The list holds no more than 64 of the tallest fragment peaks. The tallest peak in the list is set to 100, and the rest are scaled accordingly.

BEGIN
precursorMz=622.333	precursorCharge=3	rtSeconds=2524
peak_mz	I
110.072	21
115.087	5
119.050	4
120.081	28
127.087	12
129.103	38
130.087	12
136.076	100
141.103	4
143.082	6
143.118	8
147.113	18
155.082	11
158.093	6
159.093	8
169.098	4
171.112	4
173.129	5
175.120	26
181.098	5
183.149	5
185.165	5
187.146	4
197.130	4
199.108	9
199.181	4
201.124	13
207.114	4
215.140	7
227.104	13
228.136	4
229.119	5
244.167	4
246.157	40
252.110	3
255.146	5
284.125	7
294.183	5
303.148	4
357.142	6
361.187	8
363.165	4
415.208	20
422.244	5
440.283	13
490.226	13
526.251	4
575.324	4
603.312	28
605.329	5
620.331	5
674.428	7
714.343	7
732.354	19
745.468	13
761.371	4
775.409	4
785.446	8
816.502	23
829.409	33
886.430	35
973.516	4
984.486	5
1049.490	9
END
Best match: KILVYGAAYGPELEDAR
Match probability: 0.99
Other contenders: none in contention
Formula: C85H133N21O26 | Matched intensity: 61% | Cleavages seen: 11 of 16 | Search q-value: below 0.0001 | Precursor neutral mass: 1863.977 Da
Assigned peaks: internal AA-CO 115.087, internal GP-CO 127.087, Y immonium 136.076, internal AA 143.082, internal GP 155.082, y1-NH3+ 158.093, y1+ 175.120, y3++ 181.098, internal PE-CO 199.108, internal PE 227.104, y2+ 246.157, internal GPE 284.125, y3+ 361.187, internal YGAA 363.165, y7++ 415.208, y4+ 490.226, y5+ 603.312, b6+ 674.428, y6-H2O+ 714.343, y6+ 732.354, b7+ 745.468, b8+ 816.502, y7+ 829.409, y8+ 886.430, y9+ 1049.490

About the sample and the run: The protein sample was treated with trypsin for digestion. Fragmentation was done with HCD.